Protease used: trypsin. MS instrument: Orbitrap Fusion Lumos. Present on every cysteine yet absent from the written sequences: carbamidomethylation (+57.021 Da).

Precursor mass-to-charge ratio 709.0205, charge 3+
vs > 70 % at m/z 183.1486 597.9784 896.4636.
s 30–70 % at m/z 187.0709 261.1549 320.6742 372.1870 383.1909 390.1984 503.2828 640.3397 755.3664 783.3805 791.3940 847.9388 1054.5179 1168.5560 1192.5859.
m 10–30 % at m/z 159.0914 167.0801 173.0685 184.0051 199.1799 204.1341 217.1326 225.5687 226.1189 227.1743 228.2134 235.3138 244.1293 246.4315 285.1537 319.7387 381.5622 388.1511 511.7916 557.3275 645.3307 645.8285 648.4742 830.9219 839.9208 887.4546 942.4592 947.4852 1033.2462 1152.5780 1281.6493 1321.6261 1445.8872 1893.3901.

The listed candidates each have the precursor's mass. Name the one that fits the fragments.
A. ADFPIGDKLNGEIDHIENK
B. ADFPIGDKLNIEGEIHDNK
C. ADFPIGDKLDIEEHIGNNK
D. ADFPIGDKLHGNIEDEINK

A
Matching the b and y ions to the spectrum gives 13 for A, 9 for B, 7 for C and 8 for D.

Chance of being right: 99%
Peak assignments: y16 2+ at 896.4636, y16 3+ at 597.9784, y14 2+ at 791.3940, y10 at 1168.5560, y5 at 640.3397, y2 at 261.1549, y9 at 1054.5179, y3 at 390.1984, y15 2+ at 847.9388, b2 at 187.0709, y3-H2O at 372.1870, int PIGD at 383.1909, y5 2+ at 320.6742, y4 at 503.2828, y6 at 755.3664, y11 at 1281.6493, y16-H2O 2+ at 887.4546, int LNG at 285.1537, y2-NH3 at 244.1293